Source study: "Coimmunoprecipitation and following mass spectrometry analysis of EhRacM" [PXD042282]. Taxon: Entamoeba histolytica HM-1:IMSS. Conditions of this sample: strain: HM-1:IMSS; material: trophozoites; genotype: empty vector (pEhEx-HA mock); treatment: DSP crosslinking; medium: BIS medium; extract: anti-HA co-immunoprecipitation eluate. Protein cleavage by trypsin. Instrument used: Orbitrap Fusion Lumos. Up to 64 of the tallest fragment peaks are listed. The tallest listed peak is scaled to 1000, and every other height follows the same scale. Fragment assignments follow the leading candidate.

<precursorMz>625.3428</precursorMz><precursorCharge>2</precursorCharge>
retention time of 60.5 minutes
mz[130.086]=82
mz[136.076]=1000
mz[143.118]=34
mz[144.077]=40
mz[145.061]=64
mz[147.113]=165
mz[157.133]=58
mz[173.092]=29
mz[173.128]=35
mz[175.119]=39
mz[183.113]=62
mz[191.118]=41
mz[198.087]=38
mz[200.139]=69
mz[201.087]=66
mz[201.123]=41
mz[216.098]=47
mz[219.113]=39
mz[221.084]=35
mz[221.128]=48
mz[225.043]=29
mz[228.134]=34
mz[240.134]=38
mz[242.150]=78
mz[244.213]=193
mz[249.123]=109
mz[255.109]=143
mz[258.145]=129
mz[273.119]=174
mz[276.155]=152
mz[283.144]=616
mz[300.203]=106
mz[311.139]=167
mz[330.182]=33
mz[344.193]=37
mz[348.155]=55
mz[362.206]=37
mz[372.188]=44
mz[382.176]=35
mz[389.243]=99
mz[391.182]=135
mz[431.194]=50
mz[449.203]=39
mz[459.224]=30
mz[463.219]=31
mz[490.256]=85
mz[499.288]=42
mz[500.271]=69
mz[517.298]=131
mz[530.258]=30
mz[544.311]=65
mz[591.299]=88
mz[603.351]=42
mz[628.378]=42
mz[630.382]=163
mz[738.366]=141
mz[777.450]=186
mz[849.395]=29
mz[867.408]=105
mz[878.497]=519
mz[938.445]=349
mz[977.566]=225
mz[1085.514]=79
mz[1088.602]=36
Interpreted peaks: 147.113 y1 +K | 276.155 y2 +E | 389.243 y3 +L | 517.298 y4 +Q | 630.382 y5 +I | 777.450 y6 +F | 878.497 y7 +T | 977.566 y8 +V | 145.061 b2 +GS | 273.119 b3 +Q | 372.188 b4 +V | 130.086 y1-17 | 258.145 y2-18 | 499.288 y4-18 | 500.271 y4-17 | 1088.602 y9-17 | 544.311 y9-18(2+) | 255.109 b3-18 | 344.193 a4 | 362.206 int(TFI)
Ranking: {"GSQVTFIQLEK": "99%"}
Theoretical neutral mass: 1248.6714 Da
Mass error: -0.3 ppm
Share of listed intensity explained: 36%
Backbone bonds with an ion: 9 of 10
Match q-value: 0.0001
Protein match: Coatomer subunit delta (EHI_126990, A0A8U0WP69)
Position in protein: 40-50
Protein's organism: Entamoeba histolytica
Likely co-fragmented peptide: YFAEFTVDEK, 2+, precursor 624.79. Ions: 311.139 b2 | 382.176 b3 | 391.182 y3 | 591.299 y5 | 738.366 y6 | 867.408 y7 | 938.445 y8 | 1085.514 y9